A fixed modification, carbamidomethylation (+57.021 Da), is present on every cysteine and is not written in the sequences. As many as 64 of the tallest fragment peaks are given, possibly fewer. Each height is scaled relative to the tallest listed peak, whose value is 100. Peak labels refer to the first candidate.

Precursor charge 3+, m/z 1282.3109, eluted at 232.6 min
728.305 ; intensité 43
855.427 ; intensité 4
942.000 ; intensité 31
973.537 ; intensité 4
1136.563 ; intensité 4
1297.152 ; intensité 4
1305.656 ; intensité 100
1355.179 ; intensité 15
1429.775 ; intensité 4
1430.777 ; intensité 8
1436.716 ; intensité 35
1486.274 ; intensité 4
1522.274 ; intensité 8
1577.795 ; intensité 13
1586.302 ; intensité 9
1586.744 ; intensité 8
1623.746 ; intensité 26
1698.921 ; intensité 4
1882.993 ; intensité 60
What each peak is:
1429.775 y13
1698.921 y16
1882.993 y18
942.000 y18++
1305.656 y25++
1355.179 y26++
1436.716 y27++
1297.152 y25-NH3++
855.427 b9-H2O
1430.777 y13 isotope
Proposed peptides:
#1 EGSITSVQAVYVPADDLTDPSPATTFAHLDATVVLSR picked at isotope +1	uncertain, 45%
#2 EGSITSVQ[Deamidated]AVYVPADDLTDPSPATTFAHLDATVVLSR	outside chance, 10%
Either deamidation, or the instrument picked a heavier isotope.
Neutral mass: 3843.911 Da (M+1 peak)

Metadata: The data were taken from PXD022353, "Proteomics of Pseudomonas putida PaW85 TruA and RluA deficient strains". This one is from Pseudomonas putida KT2440. Recorded for this sample: strain: PaW85 (KT2440 isogenic); material: whole cells; genotype: rluA deletion; medium: M9 glucose + casamino acids; time: mid-log phase. Cleaved with trypsin. Source instrument: LTQ Orbitrap XL.